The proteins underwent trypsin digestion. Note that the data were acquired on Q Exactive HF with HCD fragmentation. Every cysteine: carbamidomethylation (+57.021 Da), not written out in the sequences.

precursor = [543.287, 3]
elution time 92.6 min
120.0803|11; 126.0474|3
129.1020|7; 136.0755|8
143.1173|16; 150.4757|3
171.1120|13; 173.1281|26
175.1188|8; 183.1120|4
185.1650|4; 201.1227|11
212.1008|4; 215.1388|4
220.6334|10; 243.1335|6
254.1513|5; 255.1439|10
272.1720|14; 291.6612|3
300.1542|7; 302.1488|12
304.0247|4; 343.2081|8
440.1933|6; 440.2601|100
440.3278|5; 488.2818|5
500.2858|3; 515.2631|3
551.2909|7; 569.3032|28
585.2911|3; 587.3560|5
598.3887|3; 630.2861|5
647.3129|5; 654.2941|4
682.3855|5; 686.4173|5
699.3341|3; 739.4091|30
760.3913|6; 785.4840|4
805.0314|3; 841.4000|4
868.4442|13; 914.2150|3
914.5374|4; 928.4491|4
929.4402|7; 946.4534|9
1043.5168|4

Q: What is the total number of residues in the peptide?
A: The peptide has 15 residues.

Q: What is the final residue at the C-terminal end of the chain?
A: That is arginine (R).

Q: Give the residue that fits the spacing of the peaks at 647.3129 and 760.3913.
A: For a gap of 113.0784, the match is leucine or isoleucine (L/I), with residue mass 113.0841.

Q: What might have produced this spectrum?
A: SLGQFNLEGIEPAPR
Probability: 0.99

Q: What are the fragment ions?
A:
* 175.1188 = y1
* 272.1720 = y2
* 343.2081 = y3
* 440.2601 = y4
* 220.6334 = y4^2
* 569.3032 = y5
* 682.3855 = y6
* 739.4091 = y7
* 868.4442 = y8
* 201.1227 = b2
* 647.3129 = b6
* 760.3913 = b7
* 946.4534 = b9
* 255.1439 = y2-NH3
* 551.2909 = y5-H2O
* 183.1120 = b2-H2O
* 515.2631 = b5-H2O
* 630.2861 = b6-NH3
* 928.4491 = b9-H2O
* 929.4402 = b9-NH3
* 173.1281 = a2
* 143.1173 = int LG-CO
* 171.1120 = int LG
* 215.1388 = int LE-CO
* 243.1335 = int LE
* 300.1542 = int LEG
* 120.0803 = imm F